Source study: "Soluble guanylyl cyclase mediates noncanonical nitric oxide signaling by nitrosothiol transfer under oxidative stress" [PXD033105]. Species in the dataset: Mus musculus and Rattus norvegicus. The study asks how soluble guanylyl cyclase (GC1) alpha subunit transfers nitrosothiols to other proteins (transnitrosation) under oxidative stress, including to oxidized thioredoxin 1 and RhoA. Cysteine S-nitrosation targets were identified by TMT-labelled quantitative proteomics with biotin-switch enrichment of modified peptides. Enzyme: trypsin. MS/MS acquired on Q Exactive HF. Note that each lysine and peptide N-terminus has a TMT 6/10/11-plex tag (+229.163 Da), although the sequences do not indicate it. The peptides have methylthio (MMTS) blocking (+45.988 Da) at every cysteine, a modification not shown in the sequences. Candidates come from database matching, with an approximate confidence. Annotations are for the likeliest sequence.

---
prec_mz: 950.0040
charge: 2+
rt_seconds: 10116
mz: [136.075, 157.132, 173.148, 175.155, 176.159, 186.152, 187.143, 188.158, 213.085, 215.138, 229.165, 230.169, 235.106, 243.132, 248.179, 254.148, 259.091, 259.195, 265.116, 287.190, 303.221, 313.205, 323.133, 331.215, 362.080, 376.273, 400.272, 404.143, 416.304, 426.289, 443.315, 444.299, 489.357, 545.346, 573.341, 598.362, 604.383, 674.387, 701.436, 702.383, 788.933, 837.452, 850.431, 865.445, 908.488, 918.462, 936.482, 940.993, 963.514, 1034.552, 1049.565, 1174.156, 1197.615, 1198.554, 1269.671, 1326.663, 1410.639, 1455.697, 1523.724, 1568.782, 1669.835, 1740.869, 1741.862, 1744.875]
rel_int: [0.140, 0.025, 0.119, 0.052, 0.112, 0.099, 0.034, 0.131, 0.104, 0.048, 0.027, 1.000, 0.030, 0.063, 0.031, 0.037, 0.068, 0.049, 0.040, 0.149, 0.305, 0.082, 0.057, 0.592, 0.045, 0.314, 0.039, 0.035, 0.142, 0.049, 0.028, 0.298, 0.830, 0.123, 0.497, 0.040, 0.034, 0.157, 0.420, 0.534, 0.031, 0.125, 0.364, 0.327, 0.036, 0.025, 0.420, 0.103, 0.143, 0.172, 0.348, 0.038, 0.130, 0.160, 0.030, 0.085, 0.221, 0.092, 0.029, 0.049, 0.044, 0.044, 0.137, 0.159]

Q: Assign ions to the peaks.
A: y1 (376.27); y2 (489.36); y3 (604.38); y4 (701.44); y5 (850.43); y6 (963.51); y7 (1034.55); y8 (1197.62); y9 (1326.66); y10 (1455.70); y11 (1568.78); b1 (331.22); b2 (444.30); b3 (573.34); b4 (702.38); b5 (865.45); b6 (936.48); b7 (1049.57); b8 (1198.55); b10 (1410.64); b11 (1523.72); b2-H2O (426.29); a1 (303.22); a2 (416.30); a3 (545.35); a4 (674.39); a5 (837.45); a6 (908.49); prec-H2O++ (940.99); int(PD) (213.09); int(IE-CO) (215.14); int(YA) (235.11); int(IE) (243.13); int(EE) (259.09); int(CPD) (362.08); immonium Y (136.08); tag ion (230.17)

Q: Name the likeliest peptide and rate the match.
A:
1. TIEEYAICPDLK (99%)

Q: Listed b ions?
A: b1, b2, b3, b4, b5, b6, b7, b8, b10 and b11.

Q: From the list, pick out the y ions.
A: y1, y2, y3, y4, y5, y6, y7, y8, y9, y10 and y11.